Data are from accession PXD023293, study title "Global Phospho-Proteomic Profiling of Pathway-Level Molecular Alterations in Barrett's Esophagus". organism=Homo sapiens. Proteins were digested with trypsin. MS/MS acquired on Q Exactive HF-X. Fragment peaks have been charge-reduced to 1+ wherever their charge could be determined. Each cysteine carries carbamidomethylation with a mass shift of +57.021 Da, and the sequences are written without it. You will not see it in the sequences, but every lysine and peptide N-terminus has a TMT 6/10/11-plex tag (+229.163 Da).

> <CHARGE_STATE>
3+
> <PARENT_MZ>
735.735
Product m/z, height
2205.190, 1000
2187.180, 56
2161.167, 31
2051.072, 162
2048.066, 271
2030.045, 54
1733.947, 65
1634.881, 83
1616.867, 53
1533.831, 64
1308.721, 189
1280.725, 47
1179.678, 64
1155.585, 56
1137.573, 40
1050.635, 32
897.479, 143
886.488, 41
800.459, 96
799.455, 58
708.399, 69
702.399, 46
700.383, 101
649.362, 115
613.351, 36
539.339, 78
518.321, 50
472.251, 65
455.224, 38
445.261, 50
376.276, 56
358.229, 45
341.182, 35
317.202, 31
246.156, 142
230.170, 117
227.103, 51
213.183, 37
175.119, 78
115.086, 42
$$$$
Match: GASTFKEEPQTVPEAR [0.99]
PTMs: only the fixed ones | Elemental formula: C91[13C]8H159N23[15N]2O31 | Calculated mass: 2204.1843 Da | Explained intensity: 58% | Cleavages seen: 10 of 15 | Source protein: Transcription factor JunB (JUNB, P17275) | Protein positions: 235-250 | Organism: Homo sapiens | Neutral mass: 2204.183 Da | Order not fixed by the main ion series: G1-A2, T4-K6, P9-Q10, P13-E14
Peak annotations:
y1+: 175.119
tag ion: 230.170
y2+: 246.156
b2+: 358.229
b3+: 445.261
y4-NH3+: 455.224
y4+: 472.251
y8+: 897.479
b6+: 1050.635
b7+: 1179.678
a8+: 1280.725
b8+: 1308.721
b10+: 1533.831
b11-H2O+: 1616.867
b11+: 1634.881
b12+: 1733.947
parent+: 2205.190